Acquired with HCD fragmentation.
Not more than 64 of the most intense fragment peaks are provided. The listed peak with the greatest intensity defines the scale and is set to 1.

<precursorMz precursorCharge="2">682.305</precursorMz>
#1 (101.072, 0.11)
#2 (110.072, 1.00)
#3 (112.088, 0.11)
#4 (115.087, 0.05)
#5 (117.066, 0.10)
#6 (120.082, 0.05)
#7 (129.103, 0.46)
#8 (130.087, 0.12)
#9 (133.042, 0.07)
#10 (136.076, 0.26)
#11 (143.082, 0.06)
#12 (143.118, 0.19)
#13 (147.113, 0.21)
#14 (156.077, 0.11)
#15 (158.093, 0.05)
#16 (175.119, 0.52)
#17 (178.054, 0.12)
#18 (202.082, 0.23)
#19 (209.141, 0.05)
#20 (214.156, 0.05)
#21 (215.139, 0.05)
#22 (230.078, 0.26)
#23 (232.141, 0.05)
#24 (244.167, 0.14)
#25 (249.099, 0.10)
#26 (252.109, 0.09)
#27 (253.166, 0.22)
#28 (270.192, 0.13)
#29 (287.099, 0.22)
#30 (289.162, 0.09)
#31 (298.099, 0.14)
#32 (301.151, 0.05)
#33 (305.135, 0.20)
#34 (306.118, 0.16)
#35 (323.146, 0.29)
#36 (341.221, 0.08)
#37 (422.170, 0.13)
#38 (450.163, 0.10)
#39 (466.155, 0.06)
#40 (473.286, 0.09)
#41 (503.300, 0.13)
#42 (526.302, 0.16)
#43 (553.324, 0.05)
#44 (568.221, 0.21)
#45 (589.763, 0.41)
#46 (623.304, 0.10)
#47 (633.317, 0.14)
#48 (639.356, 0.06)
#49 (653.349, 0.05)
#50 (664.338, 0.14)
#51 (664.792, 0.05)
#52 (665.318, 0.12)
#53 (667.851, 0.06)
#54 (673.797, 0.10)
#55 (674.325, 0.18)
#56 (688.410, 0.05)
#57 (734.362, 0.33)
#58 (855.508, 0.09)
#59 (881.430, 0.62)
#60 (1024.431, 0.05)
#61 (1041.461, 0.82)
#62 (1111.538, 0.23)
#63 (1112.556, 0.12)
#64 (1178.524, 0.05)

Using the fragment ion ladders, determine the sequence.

For the precursor at m/z 682.305 in charge state 2+, the neutral mass is 1362.595 Da.

The y series goes from the C-terminus, and its starting value is water plus a proton (19.018):
y1 175.119: +156.101 = R
y2 289.162: +114.043 = N
y4 473.286: +184.124 = possibly A + L/I
y5 633.317: +160.031 = C(+57.02)
y6 734.362: +101.045 = T
y7 881.430: +147.068 = F
y8 1041.461: +160.031 = C(+57.02)
y9 1178.524: +137.063 = H
Intact peptide (MH+) less the final y ion: 185.08 = possibly A + N, or G + Q

What the steps support is <185.08>HC(cam)FTC(cam)<184.124>NR; they leave the rest open.

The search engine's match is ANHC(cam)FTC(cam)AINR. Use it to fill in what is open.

The gap of 185.08 is AN, calculated 185.080.
The gap of 184.124 is AI, calculated 184.121.
Peptide mass: 1362.592 Da (calculated).

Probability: 99%
Matched peaks: {"imm(H)": 110.072, "imm(R-17)": 112.088, "imm(F)": 120.082, "imm(C(cam))": 133.042, "a2": 158.093, "y1": 175.119, "NH internal": 252.109, "y2": 289.162, "HC(cam) internal": 298.099, "b3-18": 305.135, "b3-17": 306.118, "b3": 323.146, "b4-17": 466.155, "y4": 473.286, "y9^2": 589.763, "y5": 633.317, "p-17^2": 673.797, "y6": 734.362, "y7": 881.430, "y8-17": 1024.431, "y8": 1041.461, "y9": 1178.524}